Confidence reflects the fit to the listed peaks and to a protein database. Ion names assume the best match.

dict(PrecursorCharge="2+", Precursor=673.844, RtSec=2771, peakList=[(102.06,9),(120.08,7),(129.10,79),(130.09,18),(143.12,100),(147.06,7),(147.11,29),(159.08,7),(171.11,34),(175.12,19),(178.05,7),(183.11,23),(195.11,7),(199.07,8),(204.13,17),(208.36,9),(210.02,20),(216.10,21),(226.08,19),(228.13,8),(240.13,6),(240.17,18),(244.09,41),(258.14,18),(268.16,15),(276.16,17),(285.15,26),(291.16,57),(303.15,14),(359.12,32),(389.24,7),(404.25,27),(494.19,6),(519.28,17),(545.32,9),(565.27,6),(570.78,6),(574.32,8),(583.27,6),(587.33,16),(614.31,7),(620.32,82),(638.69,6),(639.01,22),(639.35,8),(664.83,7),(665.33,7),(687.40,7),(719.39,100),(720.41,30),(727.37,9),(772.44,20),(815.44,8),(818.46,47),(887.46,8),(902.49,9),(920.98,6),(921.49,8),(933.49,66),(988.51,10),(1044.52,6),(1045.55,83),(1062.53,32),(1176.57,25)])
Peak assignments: y1 +K (147.11) | y2 +G (204.13) | y3 +S (291.16) | y4 +I (404.25) | y5 +D (519.28) | y6 +T (620.32) | y7 +V (719.39) | y8 +V (818.46) | y9 +D (933.49) | y10 +E (1062.53) | y11 +N (1176.57) | b2 +GL (171.11) | b3 +N (285.15) | y1-18 (129.10) | y1-17 (130.09) | y10-18 (1044.52) | a2 (143.12) | prec-18^2+ (664.83) | prec-17^2+ (665.33) | int. NE-28 (216.10) | int. NE-18 (226.08) | int. LN (228.13) | int. ISG-18 (240.13) | int. NE (244.09) | int. ISG (258.14) | int. NED (359.12) | imm E (102.06)
Proposed sequence: GLNEDVVTDISGK - 99%
PTMs: none
Monoisotopic mass: 1345.6725 Da
Taxon: Amycolatopsis mediterranei
Precursor neutral mass: 1345.673 Da
Residues whose order the peaks leave open: G1-L2

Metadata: The sample is from Amycolatopsis mediterranei S699. Proteome profiling compares wild type Amycolatopsis mediterranei S699 with the mutant DCO#34, which produces 24-desmethylrifamycin B, at 42 h and 96 h of growth to study how rifamycin and its analog are made. A strain that does not produce the analog serves as negative control. Recorded for this sample: material: cells. For digestion, trypsin was used. Data were collected on Q Exactive.